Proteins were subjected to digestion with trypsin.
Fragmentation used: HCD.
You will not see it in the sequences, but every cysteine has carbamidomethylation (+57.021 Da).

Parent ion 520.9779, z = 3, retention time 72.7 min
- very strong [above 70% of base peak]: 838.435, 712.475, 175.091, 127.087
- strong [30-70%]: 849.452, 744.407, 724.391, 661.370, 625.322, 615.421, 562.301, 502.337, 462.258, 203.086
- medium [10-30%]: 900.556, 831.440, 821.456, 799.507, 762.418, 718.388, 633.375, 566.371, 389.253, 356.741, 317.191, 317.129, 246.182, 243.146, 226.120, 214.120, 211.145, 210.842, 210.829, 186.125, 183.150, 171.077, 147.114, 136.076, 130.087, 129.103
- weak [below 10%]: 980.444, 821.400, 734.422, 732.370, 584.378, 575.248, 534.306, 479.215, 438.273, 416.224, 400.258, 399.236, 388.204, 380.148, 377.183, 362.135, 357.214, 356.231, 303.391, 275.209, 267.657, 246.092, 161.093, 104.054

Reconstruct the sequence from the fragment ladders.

At charge 3+, a precursor m/z of 520.9779 gives a neutral mass of 1559.912 Da.

The y series is read from the C-terminus and starts from water plus a proton (19.018):
y1 147.114: +128.096 = K
y2 275.209: +128.095 = K
y3 389.253: +114.044 = N
y4 502.337: +113.084 = L/I
y5 615.421: +113.084 = L/I
y6 712.475: +97.054 = P
y7 799.507: +87.032 = S
y8 900.556: +101.049 = T
The whole peptide (MH+) lies 660.36 above the last y ion, matching residues not identified by this step

b ions in order from the N-terminus, measured from a proton (1.007):
b(n) 399.236: +398.229 = residues not identified by this step
b(n) 562.301: +163.065 = Y
b(n) 661.370: +99.069 = V
b(n) 762.418: +101.048 = T
b(n) 849.452: +87.034 = S

Sequence with mass gaps: (398.229 Da)YVTSPLLNKK. L = Leu or Ile.

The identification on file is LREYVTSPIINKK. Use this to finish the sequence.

Gap 398.229 -> LRE (398.228)
The peptide's calculated mass is 1559.904 Da.

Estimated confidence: 99%
Annotation:
147.11  y(1)
275.21  y(2)
389.25  y(3)
502.34  y(4)
615.42  y(5)
712.48  y(6)
356.74  y(6)²⁺
799.51  y(7)
400.26  y(7)²⁺
900.56  y(8)
399.24  b(3)
562.30  b(4)
661.37  b(5)
762.42  b(6)
849.45  b(7)
129.10  y(1)-H2O
130.09  y(1)-NH3
127.09  b(2)-NH3²⁺
744.41  b(6)-H2O
831.44  b(7)-H2O
416.22  b(7)-H2O²⁺
534.31  a(4)
633.38  a(5)
734.42  a(6)
821.46  a(7)
183.15  int(PI-CO)
211.15  int(PI)
243.15  int(NK)
356.23  int(INK)
438.27  int(PIIN)
566.37  int(PIINK)
136.08  Y immonium
Apparently also in the isolation window: AMNVYSEVK, charge 2, m/z 520.76; its peaks: b(2) 203.09, y(2) 246.18, b(3) 317.13, y(4) 462.26, y(5) 625.32, y(6) 724.39, y(7) 838.44